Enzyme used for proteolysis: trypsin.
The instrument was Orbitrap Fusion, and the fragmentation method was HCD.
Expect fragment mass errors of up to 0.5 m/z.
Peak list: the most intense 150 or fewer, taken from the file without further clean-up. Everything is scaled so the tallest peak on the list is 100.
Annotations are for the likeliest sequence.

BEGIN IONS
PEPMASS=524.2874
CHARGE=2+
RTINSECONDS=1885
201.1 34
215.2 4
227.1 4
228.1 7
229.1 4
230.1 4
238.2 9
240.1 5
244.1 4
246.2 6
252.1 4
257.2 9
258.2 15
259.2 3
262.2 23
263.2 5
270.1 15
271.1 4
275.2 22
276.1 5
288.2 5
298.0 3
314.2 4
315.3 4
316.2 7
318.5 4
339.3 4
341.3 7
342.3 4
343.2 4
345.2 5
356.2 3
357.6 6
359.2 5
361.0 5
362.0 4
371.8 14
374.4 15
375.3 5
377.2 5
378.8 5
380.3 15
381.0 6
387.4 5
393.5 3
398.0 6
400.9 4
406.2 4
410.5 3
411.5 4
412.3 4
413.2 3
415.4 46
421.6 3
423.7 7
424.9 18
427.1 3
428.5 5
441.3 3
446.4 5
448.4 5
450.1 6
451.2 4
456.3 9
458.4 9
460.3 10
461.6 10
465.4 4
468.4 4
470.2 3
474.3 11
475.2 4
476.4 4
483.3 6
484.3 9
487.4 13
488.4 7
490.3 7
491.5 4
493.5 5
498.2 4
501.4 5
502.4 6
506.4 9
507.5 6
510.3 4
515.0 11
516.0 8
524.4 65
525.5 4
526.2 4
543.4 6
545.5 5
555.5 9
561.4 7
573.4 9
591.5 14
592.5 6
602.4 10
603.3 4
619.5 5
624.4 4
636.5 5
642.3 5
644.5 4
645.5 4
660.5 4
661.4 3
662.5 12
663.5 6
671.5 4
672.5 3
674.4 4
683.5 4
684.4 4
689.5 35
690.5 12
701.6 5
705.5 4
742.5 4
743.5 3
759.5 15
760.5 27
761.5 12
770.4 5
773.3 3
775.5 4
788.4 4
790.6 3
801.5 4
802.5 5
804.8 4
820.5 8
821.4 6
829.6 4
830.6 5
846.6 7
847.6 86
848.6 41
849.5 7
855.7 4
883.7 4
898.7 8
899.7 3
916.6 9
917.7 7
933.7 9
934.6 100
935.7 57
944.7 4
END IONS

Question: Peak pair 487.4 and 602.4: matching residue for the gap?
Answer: The spacing of 115.0 matches aspartate (D), whose residue mass is 115.0.

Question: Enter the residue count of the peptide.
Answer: Its length is 10 residues.

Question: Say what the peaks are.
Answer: 275.2: y2 +QK; 374.4: y3 +V; 487.4: y4 +L; 602.4: y5 +D; 689.5: y6 +S; 760.5: y7 +A; 847.6: y8 +S; 934.6: y9 +S; 201.1: b2 +IS; 288.2: b3 +S; 359.2: b4 +A; 446.4: b5 +S; 561.4: b6 +D; 674.4: b7 +L; 257.2: y2-H2O; 258.2: y2-NH3; 916.6: y9-H2O; 270.1: b3-H2O; 375.3: y3 isotope; 603.3: y5 isotope; 690.5: y6 isotope; 761.5: y7 isotope; 848.6: y8 isotope; 935.7: y9 isotope

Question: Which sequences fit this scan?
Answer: ISSASDLVQK
How sure: near certain
Could also be: none found

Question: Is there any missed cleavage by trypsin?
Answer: None present.

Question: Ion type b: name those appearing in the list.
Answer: b2, b3, b4, b5, b6 and b7.

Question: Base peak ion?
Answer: At m/z 934.6: y9, corresponding to the last 9 residues (SSASDLVQK), charge 1+.